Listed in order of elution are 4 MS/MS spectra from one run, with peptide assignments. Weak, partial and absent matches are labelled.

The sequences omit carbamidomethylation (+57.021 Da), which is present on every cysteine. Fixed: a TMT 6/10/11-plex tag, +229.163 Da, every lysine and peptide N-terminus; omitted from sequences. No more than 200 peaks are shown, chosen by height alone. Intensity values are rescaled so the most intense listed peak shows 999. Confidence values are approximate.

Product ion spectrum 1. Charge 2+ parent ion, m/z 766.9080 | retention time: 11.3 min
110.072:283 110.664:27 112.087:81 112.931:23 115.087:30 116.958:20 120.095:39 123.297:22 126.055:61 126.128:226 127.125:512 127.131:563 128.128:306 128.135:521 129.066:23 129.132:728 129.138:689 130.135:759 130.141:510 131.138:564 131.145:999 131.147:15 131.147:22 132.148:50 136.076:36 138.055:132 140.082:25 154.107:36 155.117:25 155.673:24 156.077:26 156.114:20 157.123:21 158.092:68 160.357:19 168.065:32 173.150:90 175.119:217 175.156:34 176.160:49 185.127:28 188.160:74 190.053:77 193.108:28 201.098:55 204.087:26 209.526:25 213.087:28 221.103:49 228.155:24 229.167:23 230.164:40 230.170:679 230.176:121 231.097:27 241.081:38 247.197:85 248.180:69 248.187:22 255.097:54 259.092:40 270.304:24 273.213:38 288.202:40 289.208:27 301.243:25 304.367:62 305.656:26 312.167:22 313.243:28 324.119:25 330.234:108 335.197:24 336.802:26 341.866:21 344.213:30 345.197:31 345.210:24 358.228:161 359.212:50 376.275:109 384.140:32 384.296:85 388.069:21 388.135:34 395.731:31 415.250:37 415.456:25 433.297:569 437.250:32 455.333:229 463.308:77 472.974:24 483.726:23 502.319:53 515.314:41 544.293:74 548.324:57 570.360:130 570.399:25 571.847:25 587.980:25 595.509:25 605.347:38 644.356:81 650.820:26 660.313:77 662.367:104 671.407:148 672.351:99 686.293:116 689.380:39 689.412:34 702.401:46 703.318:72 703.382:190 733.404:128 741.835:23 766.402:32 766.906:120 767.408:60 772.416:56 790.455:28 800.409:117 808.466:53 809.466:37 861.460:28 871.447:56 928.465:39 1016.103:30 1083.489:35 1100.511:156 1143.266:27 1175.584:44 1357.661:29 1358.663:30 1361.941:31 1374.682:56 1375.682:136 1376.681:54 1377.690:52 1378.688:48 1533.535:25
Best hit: QGQ(+0.98)QQAGGDGK
Confidence in the match: 0.95
Close rivals: n/a
Molecular formula: C57[13C]8H107N17[15N]2O23
Precursor mass error: +1.2 ppm
Order not fixed by the main ion series: none
Interpreted peaks:
y(1) +K	376.275
y(2) +G	433.297
y(3) +D	548.324
y(4) +G	605.347
y(5) +G	662.367
y(6) +A	733.404
y(7) +Q	861.460
y(10) +GQ(+0.98)Q	1175.584
b(1) +Q	358.228
b(2) +G	415.250
b(3) +Q(+0.98)	544.293
b(4) +Q	672.351
b(5) +Q	800.409
b(6) +A	871.447
b(7) +G	928.465
b(9) +GD	1100.511
y(5)-H2O	644.356
b(9)-NH3	1083.489
a(1)	330.234
a(5)	772.416
precursor^2	766.906
intact tag	230.170
reporter	126.128
reporter	127.125
reporter	127.131
reporter	128.128
reporter	128.135
reporter	129.132
reporter	129.138
reporter	130.135
reporter	130.141
reporter	131.138
reporter	131.145
reporter	131.147
reporter	131.147
reporter 13C	132.148
precursor^2 13C	767.408

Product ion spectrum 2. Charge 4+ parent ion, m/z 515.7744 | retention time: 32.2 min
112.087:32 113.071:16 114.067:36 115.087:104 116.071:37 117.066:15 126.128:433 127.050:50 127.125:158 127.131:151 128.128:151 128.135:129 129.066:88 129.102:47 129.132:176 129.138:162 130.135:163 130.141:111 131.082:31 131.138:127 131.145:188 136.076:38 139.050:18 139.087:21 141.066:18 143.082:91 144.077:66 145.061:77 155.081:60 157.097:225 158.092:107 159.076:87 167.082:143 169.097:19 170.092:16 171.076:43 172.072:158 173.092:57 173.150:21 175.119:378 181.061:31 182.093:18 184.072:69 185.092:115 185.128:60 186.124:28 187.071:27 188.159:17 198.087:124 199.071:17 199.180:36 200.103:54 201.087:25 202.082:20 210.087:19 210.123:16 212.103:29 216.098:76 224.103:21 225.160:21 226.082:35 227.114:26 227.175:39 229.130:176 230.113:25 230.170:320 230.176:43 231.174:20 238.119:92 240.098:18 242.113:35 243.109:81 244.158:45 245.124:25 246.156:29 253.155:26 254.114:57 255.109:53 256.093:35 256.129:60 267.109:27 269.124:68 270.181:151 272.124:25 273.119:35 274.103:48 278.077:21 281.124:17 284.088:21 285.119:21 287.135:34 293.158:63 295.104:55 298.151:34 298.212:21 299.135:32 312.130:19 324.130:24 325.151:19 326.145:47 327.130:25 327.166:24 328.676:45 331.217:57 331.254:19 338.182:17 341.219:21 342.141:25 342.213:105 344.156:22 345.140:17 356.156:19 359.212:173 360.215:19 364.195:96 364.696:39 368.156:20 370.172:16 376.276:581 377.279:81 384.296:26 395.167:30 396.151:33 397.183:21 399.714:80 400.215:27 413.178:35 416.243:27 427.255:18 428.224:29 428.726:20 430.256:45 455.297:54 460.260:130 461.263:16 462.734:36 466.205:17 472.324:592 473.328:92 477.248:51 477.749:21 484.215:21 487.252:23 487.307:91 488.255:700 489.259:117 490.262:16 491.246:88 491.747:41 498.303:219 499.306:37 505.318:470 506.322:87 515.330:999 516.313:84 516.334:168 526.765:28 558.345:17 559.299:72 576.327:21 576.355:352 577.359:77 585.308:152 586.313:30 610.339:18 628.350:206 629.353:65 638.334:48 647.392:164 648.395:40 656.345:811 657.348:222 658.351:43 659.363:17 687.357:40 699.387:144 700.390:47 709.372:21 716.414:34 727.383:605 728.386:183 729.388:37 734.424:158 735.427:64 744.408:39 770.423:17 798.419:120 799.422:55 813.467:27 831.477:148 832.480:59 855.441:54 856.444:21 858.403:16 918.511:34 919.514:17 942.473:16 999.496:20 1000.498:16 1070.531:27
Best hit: EEPAAAGSGAASPSAAEK selected as M+1
Confidence in the match: 0.99
Close rivals: n/a
Molecular formula: C81[13C]8H145N21[15N]2O32
Order not fixed by the main ion series: none
Interpreted peaks:
y(1) +K	376.276
y(2) +E	505.318
y(3) +A	576.355
y(4) +A	647.392
y(5) +S	734.424
y(6) +P	831.477
y(6)^2	416.243
y(7) +S	918.511
b(1) +E	359.212
b(2) +E	488.255
b(3) +P	585.308
b(4) +A	656.345
b(5) +A	727.383
b(6) +A	798.419
b(7) +G	855.441
b(8) +S	942.473
b(9) +G	999.496
b(10) +A	1070.531
y(2)-H2O	487.307
y(2)-H2O^2	244.158
y(3)-H2O	558.345
y(5)-H2O	716.414
y(6)-H2O	813.467
b(4)-H2O	638.334
b(5)-H2O	709.372
a(1)	331.217
a(2)	460.260
a(4)	628.350
a(5)	699.387
a(6)	770.423
internal AA-CO	115.087
internal GS-CO	117.066
internal GS-H2O	127.050
internal AG	129.066
internal AS-CO	131.082
internal AS-H2O	141.066
internal AA	143.082
internal GS	145.061
internal SP-CO	157.097
internal AS	159.076
internal SP-H2O	167.082
internal PA	169.097
internal AE-CO	173.092
internal GSG-H2O	184.072
internal SP	185.092
internal AGS-H2O	198.087
internal AAG	200.103
internal AE	201.087
internal GSG	202.082
internal AAS-H2O	212.103
internal AGS	216.098
internal AAS	230.113
internal ASP-H2O	238.119
internal SPS-H2O	254.114
internal ASP	256.129
internal SPS	272.124
internal AGSG	273.119
internal AAGS	287.135
internal AASP	327.166
intact tag	230.170
reporter	126.128
reporter	127.125
reporter	127.131
reporter	128.128
reporter	128.135
reporter	129.132
reporter	129.138
reporter	130.135
reporter	130.141
reporter	131.138
reporter	131.145
intact tag 13C	231.174
b(1) 13C	360.215
y(1) 13C	377.279
a(2) 13C	461.263
b(2) 13C	489.259
b(2) 13C2	490.262
y(2) 13C	506.322
y(3) 13C	577.359
b(3) 13C	586.313
a(4) 13C	629.353
y(4) 13C	648.395
b(4) 13C	657.348
b(4) 13C2	658.351
a(5) 13C	700.390
b(5) 13C	728.386
b(5) 13C2	729.388
y(5) 13C	735.427
b(6) 13C	799.422
y(6) 13C	832.480
b(7) 13C	856.444
y(7) 13C	919.514
b(9) 13C	1000.498

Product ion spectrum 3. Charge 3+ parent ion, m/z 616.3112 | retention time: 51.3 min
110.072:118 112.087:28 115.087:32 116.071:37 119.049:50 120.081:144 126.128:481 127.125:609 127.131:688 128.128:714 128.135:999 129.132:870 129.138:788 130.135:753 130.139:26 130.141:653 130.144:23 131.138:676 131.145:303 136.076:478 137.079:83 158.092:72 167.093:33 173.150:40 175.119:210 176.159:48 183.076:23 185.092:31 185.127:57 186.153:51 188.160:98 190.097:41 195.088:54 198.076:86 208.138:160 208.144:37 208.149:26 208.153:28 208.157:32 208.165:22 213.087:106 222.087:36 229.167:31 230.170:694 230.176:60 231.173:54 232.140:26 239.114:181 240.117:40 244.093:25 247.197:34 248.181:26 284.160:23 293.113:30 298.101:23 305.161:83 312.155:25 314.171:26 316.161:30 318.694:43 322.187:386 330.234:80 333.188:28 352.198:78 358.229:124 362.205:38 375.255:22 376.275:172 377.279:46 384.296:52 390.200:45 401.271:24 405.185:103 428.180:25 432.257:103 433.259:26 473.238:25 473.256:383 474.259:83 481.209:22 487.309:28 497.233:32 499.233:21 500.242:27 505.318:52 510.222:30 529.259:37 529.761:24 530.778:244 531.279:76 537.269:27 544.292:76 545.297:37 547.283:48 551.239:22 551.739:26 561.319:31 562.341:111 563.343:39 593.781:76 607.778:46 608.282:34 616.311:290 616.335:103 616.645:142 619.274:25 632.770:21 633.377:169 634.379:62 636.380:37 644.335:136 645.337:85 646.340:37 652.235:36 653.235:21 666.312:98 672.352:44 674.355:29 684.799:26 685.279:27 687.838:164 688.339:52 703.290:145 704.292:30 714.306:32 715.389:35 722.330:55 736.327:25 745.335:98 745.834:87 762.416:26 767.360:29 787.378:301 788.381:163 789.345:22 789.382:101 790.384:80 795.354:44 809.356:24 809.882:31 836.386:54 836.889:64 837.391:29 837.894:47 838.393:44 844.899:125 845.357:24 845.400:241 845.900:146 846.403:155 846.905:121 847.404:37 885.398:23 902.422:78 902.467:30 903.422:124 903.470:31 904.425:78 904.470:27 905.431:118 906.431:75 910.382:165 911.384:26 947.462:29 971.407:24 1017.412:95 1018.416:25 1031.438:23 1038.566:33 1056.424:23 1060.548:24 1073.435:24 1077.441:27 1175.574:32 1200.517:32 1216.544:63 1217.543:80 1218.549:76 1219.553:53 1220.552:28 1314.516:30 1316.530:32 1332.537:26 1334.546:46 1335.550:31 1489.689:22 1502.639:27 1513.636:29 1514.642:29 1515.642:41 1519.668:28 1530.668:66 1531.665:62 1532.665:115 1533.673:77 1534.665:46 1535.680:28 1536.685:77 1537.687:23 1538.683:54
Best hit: QDAQDLYEAGEK, carrying a sodium ion in place of a proton (+21.982 Da) at an undetermined site
Confidence in the match: 0.90
Close rivals: n/a
Interpreted peaks:
y(1) +K	376.275
y(2) +E	505.318
y(3) +G	562.341
y(4) +A	633.377
y(6) +YE(+21.98)	947.462
y(7) +L	1060.548
y(7)^2	530.778
y(8) +D	1175.574
y(10)^2 +AQ	687.838
y(11) +D	1489.689
b(1) +Q	358.229
b(2) +D	473.256
b(3) +A	544.292
b(4) +Q	672.352
b(5) +D	787.378
y(2)-H2O	487.309
a(1)	330.234
precursor^3	616.311
internal LYE(+21.98)	428.180
Imm-Y	136.076
intact tag	230.170
reporter	126.128
reporter	127.125
reporter	127.131
reporter	128.128
reporter	128.135
reporter	129.132
reporter	129.138
reporter	130.135
reporter	130.139
reporter	130.141
reporter	130.144
reporter	131.138
reporter	131.145
Imm-Y 13C	137.079
intact tag 13C	231.173
y(1) 13C	377.279
b(2) 13C	474.259
y(7)^2 13C	531.279
b(3) 13C	545.297
y(3) 13C	563.343
precursor^3 13C	616.645
y(4) 13C	634.379
y(10)^2 13C	688.339
b(5) 13C	788.381
b(5) 13C2	789.382
b(5) 13C3	790.384

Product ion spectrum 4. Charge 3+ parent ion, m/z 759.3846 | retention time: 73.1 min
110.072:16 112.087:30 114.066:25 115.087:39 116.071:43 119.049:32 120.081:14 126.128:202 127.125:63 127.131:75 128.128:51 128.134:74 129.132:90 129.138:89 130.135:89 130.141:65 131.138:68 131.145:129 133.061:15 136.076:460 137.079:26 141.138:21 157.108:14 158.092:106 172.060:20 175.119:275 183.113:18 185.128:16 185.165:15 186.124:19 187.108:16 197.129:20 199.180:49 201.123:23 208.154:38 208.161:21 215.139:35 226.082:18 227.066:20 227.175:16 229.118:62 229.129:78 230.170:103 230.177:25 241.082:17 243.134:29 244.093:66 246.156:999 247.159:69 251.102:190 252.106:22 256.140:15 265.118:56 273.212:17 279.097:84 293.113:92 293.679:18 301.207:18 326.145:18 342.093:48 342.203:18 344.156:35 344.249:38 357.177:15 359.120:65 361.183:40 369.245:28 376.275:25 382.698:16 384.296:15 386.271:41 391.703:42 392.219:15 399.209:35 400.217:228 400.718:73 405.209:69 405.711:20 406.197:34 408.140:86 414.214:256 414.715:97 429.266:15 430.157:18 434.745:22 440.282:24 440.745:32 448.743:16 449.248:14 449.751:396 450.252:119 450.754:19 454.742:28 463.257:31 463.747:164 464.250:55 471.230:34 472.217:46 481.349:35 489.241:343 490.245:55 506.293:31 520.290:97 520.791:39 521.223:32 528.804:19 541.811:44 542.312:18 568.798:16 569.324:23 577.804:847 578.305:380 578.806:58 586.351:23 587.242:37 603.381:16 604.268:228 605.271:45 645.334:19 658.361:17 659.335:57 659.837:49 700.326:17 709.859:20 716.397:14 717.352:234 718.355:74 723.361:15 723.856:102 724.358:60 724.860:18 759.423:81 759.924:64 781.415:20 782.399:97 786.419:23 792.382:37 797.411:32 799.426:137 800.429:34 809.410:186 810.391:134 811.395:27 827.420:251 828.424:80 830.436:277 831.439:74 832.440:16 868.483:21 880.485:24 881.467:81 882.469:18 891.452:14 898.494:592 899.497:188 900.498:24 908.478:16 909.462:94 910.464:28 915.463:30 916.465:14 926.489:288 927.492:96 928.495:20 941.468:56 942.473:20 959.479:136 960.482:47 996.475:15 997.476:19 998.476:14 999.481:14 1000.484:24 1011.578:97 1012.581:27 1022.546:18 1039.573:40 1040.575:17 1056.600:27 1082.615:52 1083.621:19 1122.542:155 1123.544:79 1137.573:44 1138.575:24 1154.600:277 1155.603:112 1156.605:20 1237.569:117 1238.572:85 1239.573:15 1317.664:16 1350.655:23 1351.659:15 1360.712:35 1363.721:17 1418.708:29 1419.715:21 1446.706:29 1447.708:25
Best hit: RAED(-18.01)GSVIDYELIDQDAR
Confidence in the match: 0.70
Close rivals: RAEDGS(-18.01)VIDYELIDQDAR 0.20
Interpreted peaks (top candidate):
y(1) +R	175.119
y(2) +A	246.156
y(3) +D	361.183
y(4) +Q	489.241
y(5) +D	604.268
y(6) +I	717.352
y(7) +L	830.436
y(8) +E	959.479
y(9) +Y	1122.542
y(10) +D	1237.569
y(11) +I	1350.655
b(1) +R	386.271
b(3) +AE	586.351
b(3)^2	293.679
b(6) +D(-18.01)GS	827.420
b(6)^2	414.214
b(7) +V	926.489
b(7)^2	463.747
b(8) +I	1039.573
b(8)^2	520.290
b(9) +D	1154.600
b(9)^2	577.804
b(10) +Y	1317.664
b(10)^2	659.335
b(11) +E	1446.706
b(11)^2	723.856
y(1)-H2O	157.108
y(1)-NH3	158.092
y(2)-NH3	229.129
y(3)-NH3	344.156
y(4)-H2O	471.230
y(4)-NH3	472.217
y(5)-NH3	587.242
y(6)-NH3	700.326
y(8)-H2O	941.468
b(2)-NH3	440.282
b(3)-NH3	569.324
b(5)-NH3	723.361
b(6)-H2O	809.410
b(6)-NH3	810.391
b(6)-H2O^2	405.209
b(7)-H2O	908.478
b(7)-NH3	909.462
b(7)-H2O^2	454.742
b(8)-NH3	1022.546
b(9)-NH3	1137.573
b(9)-H2O^2	568.798
a(6)	799.426
a(7)	898.494
a(8)	1011.578
a(11)	1418.708
precursor^2	1138.575
internal SV	187.108
internal LI-CO	199.180
internal ID-CO	201.123
internal EL-CO	215.139
internal ED(-18.01)	227.066
internal LI	227.175
internal ID	229.118
internal EL	243.134
internal DQ	244.093
internal DY-CO	251.102
internal YE-CO	265.118
internal DY	279.097
internal YE	293.113
internal LID	342.203
internal IDQ	357.177
internal DQD	359.120
internal YEL	406.197
internal DYE	408.140
internal DQDA	430.157
internal IDYE	521.223
Imm-R-NH3	112.087
Imm-Y	136.076
intact tag	230.170
reporter	126.128
reporter	127.125
reporter	127.131
reporter	128.128
reporter	128.134
reporter	129.132
reporter	129.138
reporter	130.135
reporter	130.141
reporter	131.138
reporter	131.145
Imm-Y 13C	137.079
y(2) 13C	247.159
internal DY-CO 13C	252.106
b(6)-H2O^2 13C	405.711
b(6)^2 13C	414.715
b(7)^2 13C	464.250
y(4) 13C	490.245
b(8)^2 13C	520.791
b(9)^2 13C	578.305
b(9)^2 13C2	578.806
y(5) 13C	605.271
b(10)^2 13C	659.837
y(6) 13C	718.355
b(11)^2 13C	724.358
b(11)^2 13C2	724.860
a(6) 13C	800.429
b(6)-NH3 13C	811.395
b(6) 13C	828.424
y(7) 13C	831.439
y(7) 13C2	832.440
a(7) 13C	899.497
a(7) 13C2	900.498
b(7)-NH3 13C	910.464
b(7) 13C	927.492
b(7) 13C2	928.495
y(8)-H2O 13C	942.473
y(8) 13C	960.482
a(8) 13C	1012.581
b(8) 13C	1040.575
y(9) 13C	1123.544
b(9) 13C	1155.603
b(9) 13C2	1156.605
y(10) 13C	1238.572
y(10) 13C2	1239.573
y(11) 13C	1351.659
a(11) 13C	1419.715
b(11) 13C	1447.708

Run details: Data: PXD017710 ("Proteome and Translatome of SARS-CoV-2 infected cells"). Species of origin: Homo sapiens. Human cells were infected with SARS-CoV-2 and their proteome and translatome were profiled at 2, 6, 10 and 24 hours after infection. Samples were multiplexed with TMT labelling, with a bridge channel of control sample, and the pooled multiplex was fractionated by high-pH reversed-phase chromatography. Recorded for this sample: run type: fraction series; material: cells; fraction: 1. The proteins underwent trypsin digestion. Spectra were recorded on Q Exactive HF using HCD fragmentation.